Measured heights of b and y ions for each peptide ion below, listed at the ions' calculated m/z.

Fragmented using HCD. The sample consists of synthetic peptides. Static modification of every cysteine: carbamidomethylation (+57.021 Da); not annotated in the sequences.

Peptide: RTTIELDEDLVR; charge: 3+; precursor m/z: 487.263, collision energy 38
175.119 43 y1
194.139 1 y3^2
258.156 4 b2
274.187 20 y2
359.204 38 b3
387.271 48 y3
472.288 47 b4
502.298 40 y4
601.330 100 b5
631.341 40 y5
714.414 6 b6
746.368 51 y6
829.441 13 b7
859.452 14 y7
988.495 3 y8
1073.511 3 b9

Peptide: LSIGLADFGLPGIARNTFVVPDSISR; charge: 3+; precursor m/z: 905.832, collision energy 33
175.119 12 y1
201.123 29 b2
262.151 3 y2
337.677 2 y6^2
371.229 28 b4
462.267 61 y4
484.313 3 b5
577.294 3 y5
670.377 3 b7
674.347 25 y6
695.875 3 y12^2
731.394 7 y13^2
773.415 6 y7
816.447 4 y15^2
864.973 100 y16^2
872.484 7 y8
874.467 4 b9
921.515 15 y17^2
922.507 6 b18^2
950.026 65 y18^2
1019.552 3 y9
1023.560 76 y19^2
1081.074 62 y20^2
1116.592 86 y21^2
1120.600 2 y10
1173.134 17 y22^2
1201.645 44 y23^2
1234.643 4 y11
1258.187 5 y24^2
1301.703 4 y25^2

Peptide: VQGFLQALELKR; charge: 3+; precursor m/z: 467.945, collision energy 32
175.119 33 y1
208.653 1 y3^2
228.134 28 b2
285.156 6 b3
303.214 12 y2
329.716 6 y5^2
365.235 9 y6^2
416.298 26 y3
429.264 18 y7^2
432.224 5 b4
485.806 27 y8^2
545.341 52 y4
559.340 8 y9^2
587.851 34 y10^2
651.880 6 y11^2
658.425 54 y5
673.367 2 b6
729.462 100 y6
744.404 2 b7
857.520 49 y7
970.604 20 y8
1117.673 2 y9
1174.694 1 y10

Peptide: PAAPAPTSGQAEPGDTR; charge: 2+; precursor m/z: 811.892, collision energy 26
169.097 16 b2
175.119 3 y1
240.134 37 b3
276.167 32 y2
337.187 6 b4
408.224 27 b5
545.268 31 y5
606.325 3 b7
608.284 41 y12^2
643.802 4 y13^2
674.310 6 y6
692.329 100 y14^2
693.357 3 b8
727.847 41 y15^2
745.348 6 y7
763.366 4 y16^2
873.406 3 y8
878.437 3 b10
930.428 5 y9
1017.460 7 y10
1078.516 9 b12
1118.507 3 y11
1215.560 43 y12
1286.597 6 y13
1347.618 10 b15
1383.650 28 y14

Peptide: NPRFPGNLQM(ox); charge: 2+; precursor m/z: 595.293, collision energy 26
166.053 90 y1
212.103 3 b2
294.112 45 y2
368.204 22 b3
392.198 12 b7^2
407.196 15 y3
448.741 27 b8^2
512.770 31 b9^2
515.273 60 b4
521.239 5 y4
538.271 25 y9^2
578.260 25 y5
612.325 6 b5
669.347 12 b6
675.313 48 y6
783.390 57 b7
822.381 15 y7
896.474 100 b8
978.483 5 y8
1024.532 95 b9
1075.535 1 y9

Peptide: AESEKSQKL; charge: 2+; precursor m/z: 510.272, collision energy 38
132.102 49 y1
201.087 100 b2
260.197 41 y2
288.119 11 b3
410.232 16 y7^2
475.287 31 y4
603.382 21 y5
819.457 61 y7

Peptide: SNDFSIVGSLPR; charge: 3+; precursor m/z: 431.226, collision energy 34
136.589 1 y2^2
175.119 25 y1
202.082 18 b2
272.172 26 y2
317.109 31 b3
371.235 1 y7^2
385.256 3 y3
464.178 7 b4
472.288 8 y4
529.309 100 y5
551.210 9 b5
628.378 45 y6
664.294 2 b6
741.462 2 y7
763.362 1 b7
828.494 4 y8

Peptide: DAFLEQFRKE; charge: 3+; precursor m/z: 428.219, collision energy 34
148.060 17 y1
187.071 44 b2
276.155 10 y2
290.166 3 y4^2
334.140 6 b3
354.195 17 y5^2
418.717 49 y6^2
432.257 18 y3
475.259 100 y7^2
548.793 50 y8^2
579.325 40 y4
584.311 3 y9^2
707.383 63 y5
836.426 86 y6
949.510 14 y7